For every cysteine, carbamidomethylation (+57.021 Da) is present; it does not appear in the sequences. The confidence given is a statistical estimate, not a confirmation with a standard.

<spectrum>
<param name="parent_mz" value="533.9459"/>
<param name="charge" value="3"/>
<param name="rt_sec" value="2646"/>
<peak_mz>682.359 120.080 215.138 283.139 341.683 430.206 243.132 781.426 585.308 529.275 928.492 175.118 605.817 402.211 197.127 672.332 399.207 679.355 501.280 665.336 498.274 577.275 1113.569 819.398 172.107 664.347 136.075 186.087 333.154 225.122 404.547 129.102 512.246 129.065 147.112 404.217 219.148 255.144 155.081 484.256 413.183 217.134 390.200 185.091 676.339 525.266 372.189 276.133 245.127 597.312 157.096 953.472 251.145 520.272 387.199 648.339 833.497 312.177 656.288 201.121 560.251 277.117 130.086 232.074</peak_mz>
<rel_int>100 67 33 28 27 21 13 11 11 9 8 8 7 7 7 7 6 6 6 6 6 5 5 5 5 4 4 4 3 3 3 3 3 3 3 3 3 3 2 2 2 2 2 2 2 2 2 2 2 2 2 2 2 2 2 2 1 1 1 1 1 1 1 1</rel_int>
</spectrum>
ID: EIFPGQFVPSVSHR
Certainty: 99%
Runners-up: none close
Mods: none
Molecular formula: C74H110N20O20
Monoisotopic mass: 1598.8205 Da
Precursor mass error: -2.9 ppm
Matched intensity: 85%
Backbone bonds with an ion: 11 of 13
Protein: NAD-dependent protein deacetylase sir-2.1 (sir-2.1, Q21921)
Residues: 207-220
Order not fixed by the main ion series: E1-I2, G5-Q6
Matched peaks:
120.080  F immonium
155.081  internal-PG
157.096  internal-PS-CO
175.118  y(1)
185.091  internal-PS
186.087  internal-GQ
197.127  internal-VP
215.138  a(2)
217.134  internal-FP-CO
225.122  b(2)-H2O
243.132  b(2)
245.127  internal-FP
276.133  internal-QF
283.139  internal-PGQ
312.177  y(2)
333.154  internal-GQF
341.683  y(6) 2+
372.189  b(3)-H2O
390.200  b(3)
399.207  y(3)
430.206  internal-FPGQ
498.274  y(4)
520.272  y(9)-NH3 2+
529.275  internal-PGQFV
585.308  y(5)
605.817  y(11) 2+
664.347  y(6)-H2O
665.336  y(6)-NH3
672.332  b(6)
679.355  y(12) 2+
682.359  y(6)
781.426  y(7)
819.398  b(7)
928.492  y(8)
1113.569  y(10)

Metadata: Organism: Caenorhabditis elegans. Conditions of this sample: material: embryos; treatment: heat stress (26 °C); extract: GFP-Trap immunoprecipitation. The peptides come from proteins digested with trypsin. Instrument: Orbitrap Exploris 480 (fragmentation by HCD).